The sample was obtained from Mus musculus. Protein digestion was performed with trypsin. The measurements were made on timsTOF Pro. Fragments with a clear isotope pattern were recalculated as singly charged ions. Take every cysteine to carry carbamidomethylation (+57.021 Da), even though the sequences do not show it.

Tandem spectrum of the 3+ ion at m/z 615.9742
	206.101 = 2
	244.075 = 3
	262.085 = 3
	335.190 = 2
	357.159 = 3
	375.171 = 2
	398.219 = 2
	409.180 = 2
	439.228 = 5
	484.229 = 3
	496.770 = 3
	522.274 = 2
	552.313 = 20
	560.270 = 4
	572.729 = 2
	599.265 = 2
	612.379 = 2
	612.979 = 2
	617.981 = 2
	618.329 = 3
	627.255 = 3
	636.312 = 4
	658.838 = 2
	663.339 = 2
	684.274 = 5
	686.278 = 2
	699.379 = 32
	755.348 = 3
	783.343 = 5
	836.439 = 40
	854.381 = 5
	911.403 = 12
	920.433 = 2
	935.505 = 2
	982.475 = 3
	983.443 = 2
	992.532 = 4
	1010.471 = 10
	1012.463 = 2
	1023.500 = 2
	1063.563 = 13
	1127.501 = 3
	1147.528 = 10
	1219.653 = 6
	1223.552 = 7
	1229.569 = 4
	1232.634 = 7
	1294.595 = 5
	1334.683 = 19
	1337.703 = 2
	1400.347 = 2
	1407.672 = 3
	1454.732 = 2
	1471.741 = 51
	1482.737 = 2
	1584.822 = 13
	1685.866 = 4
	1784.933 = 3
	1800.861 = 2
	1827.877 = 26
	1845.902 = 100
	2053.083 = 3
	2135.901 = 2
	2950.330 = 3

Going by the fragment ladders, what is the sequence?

Precursor m/z 615.9742, charge 3+, neutral mass 1844.901 Da.

Reading from the C-terminal end, the y series starts at water plus a proton (19.018):
y? 439.228: +420.210 = residues left unassigned
y? 552.313: +113.085 = L/I
y? 699.379: +147.066 = F
y? 836.439: +137.060 = H
y? 935.505: +99.066 = V
y? 992.532: +57.027 = G
y? 1063.563: +71.031 = A
y? 1219.653: +156.090 = possibly R, or G + V (order not shown)
y? 1334.683: +115.030 = D
y? 1471.741: +137.058 = H
y? 1584.822: +113.081 = L/I
y? 1685.866: +101.044 = T
The gap from the last y ion to the whole peptide (MH+) is 160.04, which corresponds to C(+57.02)

b ladder, starting at 1.007 for a proton, read from the N-terminus:
b2 262.085: +261.078 = possibly C(+57.02) + T, or M(+15.99) + N (order not shown)
b3 375.171: +113.086 = L/I
b5 627.255: +252.084 = possibly D + H (order not shown)
b6 684.274: +57.019 = G
b7 783.343: +99.069 = V
b8 854.381: +71.038 = A
b9 911.403: +57.022 = G
b10 1010.471: +99.068 = V
b11 1147.528: +137.057 = H
b12 1294.595: +147.067 = F
b13 1407.672: +113.077 = L/I
From the last b ion to the whole peptide (MH+, less water): 420.23 = residues left unassigned

That gives CTLHDGVAGVHFL[420.210 Da]; these steps do not settle the rest. I and L are not distinguished.

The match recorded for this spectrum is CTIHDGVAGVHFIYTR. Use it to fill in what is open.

- YTR: calculated 420.212, observed 420.210
Peptide mass: 1844.899 Da (calculated).

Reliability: firm
Annotation:
244.075  b2-H2O
262.085  b2
357.159  b3-H2O
375.171  b3
398.219  internal HFI
409.180  internal HDGV
439.228  y3
496.770  y8++
552.313  y4
627.255  b5
658.838  y12-H2O++
684.274  b6
699.379  y5
755.348  a7
783.343  b7
836.439  y6
854.381  b8
911.403  b9
935.505  y7
982.475  a10
992.532  y8
1010.471  b10
1063.563  y9
1147.528  b11
1219.653  y11
1294.595  b12
1334.683  y12
1407.672  b13
1471.741  y13
1584.822  y14
1685.866  y15
1845.902  parent